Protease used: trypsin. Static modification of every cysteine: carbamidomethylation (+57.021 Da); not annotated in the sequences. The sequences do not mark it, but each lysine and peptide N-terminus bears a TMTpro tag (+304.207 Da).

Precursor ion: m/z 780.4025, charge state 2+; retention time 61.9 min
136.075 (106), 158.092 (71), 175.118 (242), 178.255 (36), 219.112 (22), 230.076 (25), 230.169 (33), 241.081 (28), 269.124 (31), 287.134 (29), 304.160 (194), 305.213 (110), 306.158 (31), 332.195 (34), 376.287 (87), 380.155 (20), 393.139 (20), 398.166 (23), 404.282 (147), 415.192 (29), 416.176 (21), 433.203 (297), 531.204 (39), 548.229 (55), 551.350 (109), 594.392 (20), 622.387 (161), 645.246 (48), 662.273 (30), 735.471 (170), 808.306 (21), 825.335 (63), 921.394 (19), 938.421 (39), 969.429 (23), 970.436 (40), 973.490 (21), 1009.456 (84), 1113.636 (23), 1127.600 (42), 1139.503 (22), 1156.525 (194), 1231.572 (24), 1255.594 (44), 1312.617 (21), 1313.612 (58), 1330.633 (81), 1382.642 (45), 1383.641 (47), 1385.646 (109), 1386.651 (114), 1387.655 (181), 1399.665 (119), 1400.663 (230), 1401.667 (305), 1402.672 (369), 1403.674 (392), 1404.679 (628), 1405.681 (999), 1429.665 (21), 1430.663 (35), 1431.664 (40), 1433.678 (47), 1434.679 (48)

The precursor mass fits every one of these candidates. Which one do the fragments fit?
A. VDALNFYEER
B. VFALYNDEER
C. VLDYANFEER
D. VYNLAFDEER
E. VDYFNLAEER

B
b and y ions that find a matching peak: 6 for A, 14 for B, 6 for C, 7 for D and 6 for E.

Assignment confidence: very strong
Fragment matches:
mz,ion
433.20,y(3)
175.12,y(1)
304.16,y(2)
1156.53,y(9)
735.47,b(4)
622.39,b(3)
404.28,b(1)
305.21,whole tag
551.35,b(2)
136.08,imm. Y
376.29,a(1)
1009.46,y(8)
158.09,y(1)-17
825.34,y(6)
548.23,y(4)
645.25,y(5)-17
1127.60,b(7)
938.42,y(7)
531.20,y(4)-17
332.20,int(FAL)
662.27,y(5)
287.13,y(2)-17
415.19,y(3)-18
1139.50,y(9)-17
416.18,y(3)-17
808.31,y(6)-17
393.14,int(YND)
594.39,a(3)
921.39,y(7)-17